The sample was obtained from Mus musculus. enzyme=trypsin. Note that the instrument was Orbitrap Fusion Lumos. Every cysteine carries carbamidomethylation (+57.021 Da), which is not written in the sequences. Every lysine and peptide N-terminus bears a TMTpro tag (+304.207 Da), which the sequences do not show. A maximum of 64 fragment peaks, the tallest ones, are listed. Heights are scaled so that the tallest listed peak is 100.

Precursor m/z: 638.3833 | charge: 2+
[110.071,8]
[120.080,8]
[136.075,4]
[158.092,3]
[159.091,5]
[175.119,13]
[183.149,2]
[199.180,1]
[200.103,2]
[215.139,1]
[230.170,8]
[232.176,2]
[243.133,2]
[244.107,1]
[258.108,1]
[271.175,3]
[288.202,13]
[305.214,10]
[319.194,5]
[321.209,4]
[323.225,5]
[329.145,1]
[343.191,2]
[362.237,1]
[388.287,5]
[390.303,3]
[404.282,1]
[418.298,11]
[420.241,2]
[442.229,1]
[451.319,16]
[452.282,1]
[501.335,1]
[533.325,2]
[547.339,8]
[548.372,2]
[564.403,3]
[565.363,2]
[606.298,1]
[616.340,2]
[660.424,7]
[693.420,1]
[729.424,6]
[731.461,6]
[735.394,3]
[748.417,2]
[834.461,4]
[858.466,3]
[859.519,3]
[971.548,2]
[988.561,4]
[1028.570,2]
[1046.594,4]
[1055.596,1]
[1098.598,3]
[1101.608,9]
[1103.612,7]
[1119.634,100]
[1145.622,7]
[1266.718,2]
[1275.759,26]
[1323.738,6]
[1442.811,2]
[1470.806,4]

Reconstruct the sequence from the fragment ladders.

The precursor is at m/z 638.3833, its charge is 2+, and its neutral mass is 1274.752 Da.

In the y series, reading runs from the C-terminus and begins at water plus a proton (19.018):
y1 175.119: +156.101 = R
y2 288.202: +113.083 = L/I
y 616.340: +328.138 = an unread stretch
y 729.424: +113.084 = L/I
y 858.466: +129.042 = E
Going from the last y ion to the whole peptide (MH+): 417.29 = L/I with the terminal +304.21

b series | from N-terminus | start H+ (1.007):
b1 418.298: +417.291 = L/I with the terminal +304.21
b2 547.339: +129.041 = E
b3 660.424: +113.085 = L/I
b4 731.461: +71.037 = A
b5 859.519: +128.058 = Q
b6 988.561: +129.042 = E
End of the b ladder to MH+ - H2O: 269.19 = a gap that may be L/I + R (this step gives no order)

The peptide assignment is LELAQELR, for which the calculated mass is 1274.752 Da. The steps do not tell L from I, so the letters chosen there are not shown by the ladders.

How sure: 99%
Explained peaks:
158.092 → y1-NH3+
175.119 → y1+
271.175 → y2-NH3+
288.202 → y2+
305.214 → cleaved tag
329.145 → internal-AQE
390.303 → a1+
418.298 → b1+
442.229 → internal-ELAQ
547.339 → b2+
616.340 → y5+
660.424 → b3+
729.424 → y6+
731.461 → b4+
858.466 → y7+
859.519 → b5+
988.561 → b6+
1275.759 → precursor+